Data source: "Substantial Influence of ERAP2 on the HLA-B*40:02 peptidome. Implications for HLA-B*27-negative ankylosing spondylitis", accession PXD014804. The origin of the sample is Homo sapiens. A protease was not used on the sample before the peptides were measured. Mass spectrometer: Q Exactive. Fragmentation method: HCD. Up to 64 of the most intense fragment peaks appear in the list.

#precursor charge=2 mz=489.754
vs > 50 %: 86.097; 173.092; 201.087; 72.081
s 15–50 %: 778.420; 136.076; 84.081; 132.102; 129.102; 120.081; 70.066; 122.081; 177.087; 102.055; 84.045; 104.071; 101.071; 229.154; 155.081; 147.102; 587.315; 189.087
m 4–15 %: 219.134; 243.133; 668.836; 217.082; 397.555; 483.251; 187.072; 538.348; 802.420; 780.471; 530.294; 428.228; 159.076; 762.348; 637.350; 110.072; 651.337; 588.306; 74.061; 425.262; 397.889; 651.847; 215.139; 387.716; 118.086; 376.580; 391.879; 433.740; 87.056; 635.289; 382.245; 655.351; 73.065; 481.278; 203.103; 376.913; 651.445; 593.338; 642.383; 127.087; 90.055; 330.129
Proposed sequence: AEGQRLFSA (prob. 0.99)
Calculated monoisotopic mass: 977.4930 Da
Share of listed intensity explained: 38%
Cleavages seen: 5 of 8
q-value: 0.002
Protein match: U3 small nucleolar RNA-associated protein 4 homolog (UTP4, Q969X6)
Residues: 69-77
Species: Homo sapiens
Order not shown by the fragments: A1-E2, G3-Q4, R5-L6
Explained peaks:
* 86.097 = L/I immonium
* 173.092 = a2
* 201.087 = b2
* 778.420 = y7
* 120.081 = F immonium
* 177.087 = y2
* 102.055 = E immonium
* 84.045 = E-H2O immonium
* 101.071 = Q immonium
* 802.420 = b7
* 159.076 = y2-H2O
* 655.351 = b6
* 593.338 = y5
* 90.055 = y1